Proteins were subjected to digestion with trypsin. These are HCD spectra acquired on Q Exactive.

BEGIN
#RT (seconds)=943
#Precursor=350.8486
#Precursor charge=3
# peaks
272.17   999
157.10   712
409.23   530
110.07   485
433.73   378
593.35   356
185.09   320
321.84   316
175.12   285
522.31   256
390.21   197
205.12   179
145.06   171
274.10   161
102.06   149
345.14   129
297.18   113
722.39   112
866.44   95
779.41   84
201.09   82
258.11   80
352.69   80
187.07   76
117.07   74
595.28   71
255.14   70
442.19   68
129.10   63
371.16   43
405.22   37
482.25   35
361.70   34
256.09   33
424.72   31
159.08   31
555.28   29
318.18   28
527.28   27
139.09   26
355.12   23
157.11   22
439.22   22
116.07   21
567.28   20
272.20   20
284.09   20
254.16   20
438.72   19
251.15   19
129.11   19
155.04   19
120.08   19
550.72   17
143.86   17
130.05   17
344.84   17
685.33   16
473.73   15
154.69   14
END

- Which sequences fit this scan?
  SPSGEALHPR
ID confidence: 99%
Alternatives: -

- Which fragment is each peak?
  m/z 102.06: imm(E)
m/z 110.07: imm(H)
m/z 117.07: internal-SG-28
m/z 145.06: internal-SG
m/z 157.10: a_2
m/z 159.08: internal-GE-28
m/z 175.12: y_1
m/z 185.09: b_2
m/z 187.07: internal-GE
m/z 201.09: internal-EA
m/z 205.12: y_3(2+)
m/z 251.15: internal-LH
m/z 254.16: y_2-18
m/z 255.14: y_2-17
m/z 256.09: internal-SGE-18
m/z 258.11: internal-GEA
m/z 272.17: y_2
m/z 274.10: internal-SGE
m/z 297.18: y_5(2+)
m/z 321.84: y_9(3+)
m/z 344.84: prec-18(3+)
m/z 345.14: internal-SGEA
m/z 352.69: y_6-18(2+)
m/z 361.70: y_6(2+)
m/z 371.16: internal-PSGE
m/z 390.21: y_7(2+)
m/z 409.23: y_3
m/z 424.72: y_8-18(2+)
m/z 433.73: y_8(2+)
m/z 438.72: b_9(2+)
m/z 439.22: b_9(2+) iso1
m/z 442.19: internal-PSGEA
m/z 473.73: y_9-17(2+)
m/z 482.25: y_9(2+)
m/z 522.31: y_4
m/z 555.28: internal-PSGEAL
m/z 593.35: y_5
m/z 722.39: y_6
m/z 779.41: y_7
m/z 866.44: y_8